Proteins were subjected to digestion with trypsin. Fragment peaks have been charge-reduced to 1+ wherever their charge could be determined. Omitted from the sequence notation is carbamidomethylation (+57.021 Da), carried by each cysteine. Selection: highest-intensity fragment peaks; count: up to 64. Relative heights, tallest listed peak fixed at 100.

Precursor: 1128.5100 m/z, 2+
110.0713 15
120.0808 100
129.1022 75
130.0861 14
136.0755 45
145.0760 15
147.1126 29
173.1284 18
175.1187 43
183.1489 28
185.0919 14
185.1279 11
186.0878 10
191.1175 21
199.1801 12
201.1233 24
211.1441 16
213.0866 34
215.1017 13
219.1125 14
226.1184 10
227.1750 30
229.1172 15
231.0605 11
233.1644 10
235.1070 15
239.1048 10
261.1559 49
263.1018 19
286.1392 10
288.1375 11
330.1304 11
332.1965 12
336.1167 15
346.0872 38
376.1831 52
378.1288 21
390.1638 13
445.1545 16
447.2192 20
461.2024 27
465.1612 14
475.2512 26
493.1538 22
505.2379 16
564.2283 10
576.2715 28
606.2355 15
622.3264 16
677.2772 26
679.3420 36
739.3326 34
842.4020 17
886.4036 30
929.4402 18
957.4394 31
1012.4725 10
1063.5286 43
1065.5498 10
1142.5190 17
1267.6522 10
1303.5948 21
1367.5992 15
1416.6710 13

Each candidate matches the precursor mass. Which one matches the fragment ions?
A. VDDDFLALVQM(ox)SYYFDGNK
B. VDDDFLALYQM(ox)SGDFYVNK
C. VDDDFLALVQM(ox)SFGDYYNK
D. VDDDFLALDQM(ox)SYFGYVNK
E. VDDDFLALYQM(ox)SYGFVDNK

E
b and y ions matched: 6 for A, 8 for B, 6 for C, 6 for D and 12 for E.

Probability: 0.99
Assignments: imm(F) = 120.0808 | y(1)-H2O = 129.1022 | y(1)-NH3 = 130.0861 | imm(Y) = 136.0755 | y(1) = 147.1126 | b(2) = 215.1017 | y(2) = 261.1559 | b(3) = 330.1304 | int. FLA = 332.1965 | int. DDD = 346.0872 | y(3) = 376.1831 | int. DDF = 378.1288 | b(4) = 445.1545 | y(4) = 475.2512 | int. DDDF = 493.1538 | y(5) = 622.3264 | y(6) = 679.3420 | y(7) = 842.4020 | y(8) = 929.4402 | y(17)-H2O++ = 1012.4725 | y(11)-CH4SO = 1303.5948 | y(11) = 1367.5992